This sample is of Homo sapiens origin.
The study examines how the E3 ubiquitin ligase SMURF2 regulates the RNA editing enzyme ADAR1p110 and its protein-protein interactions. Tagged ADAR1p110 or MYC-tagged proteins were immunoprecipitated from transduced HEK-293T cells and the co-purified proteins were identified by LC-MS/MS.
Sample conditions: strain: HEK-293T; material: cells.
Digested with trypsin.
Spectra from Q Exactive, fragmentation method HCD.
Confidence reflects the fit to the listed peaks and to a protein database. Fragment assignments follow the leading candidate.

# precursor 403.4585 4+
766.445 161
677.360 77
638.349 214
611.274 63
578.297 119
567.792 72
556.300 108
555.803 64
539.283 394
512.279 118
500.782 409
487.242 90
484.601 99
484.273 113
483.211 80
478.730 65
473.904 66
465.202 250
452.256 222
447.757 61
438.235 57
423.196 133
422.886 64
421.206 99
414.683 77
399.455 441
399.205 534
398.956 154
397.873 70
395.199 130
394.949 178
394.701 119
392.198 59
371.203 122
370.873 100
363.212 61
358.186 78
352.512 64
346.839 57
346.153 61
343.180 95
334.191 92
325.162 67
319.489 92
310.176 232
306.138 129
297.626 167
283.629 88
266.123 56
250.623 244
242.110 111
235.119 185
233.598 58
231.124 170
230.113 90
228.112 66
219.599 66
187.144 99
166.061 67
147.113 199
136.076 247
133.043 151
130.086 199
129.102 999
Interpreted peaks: 147.113: y1, 310.176: y2, 438.235: y3, 539.283: y4, 638.349: y5, 766.445: y6, 452.256: y7^2, 500.782: y8^2, 334.191: y8^3, 484.273: y12^3, 346.153: b3, 483.211: b4, 242.110: b4^2, 611.274: b5, 306.138: b5^2, 423.196: b7^2, 487.242: b8^2, 325.162: b8^3, 358.186: b9^3, 129.102: y1-18, 130.086: y1-17, 421.206: y3-17, 555.803: y9-18^2, 556.300: y9-17^2, 465.202: b4-18, 233.598: b4-17^2, 297.626: b5-17^2, 414.683: b7-17^2, 478.730: b8-17^2, 578.297: b10-18^2, 133.043: a1, 398.956: p-18^4, 399.205: p-17^4, 230.113: int(TQ), 235.119: int(PH), 266.123: int(HQ), 363.212: int(PHK), 136.076: Imm-Y, 399.455: p-17^4 isotope
Rank 1: C[Carbamidomethyl]GKHQPHKVTQYK
Confidence: 0.90
Modifications: carbamidomethylation on C1
Formula: C70H111N23O19S
Calculated monoisotopic mass: 1609.8147 Da
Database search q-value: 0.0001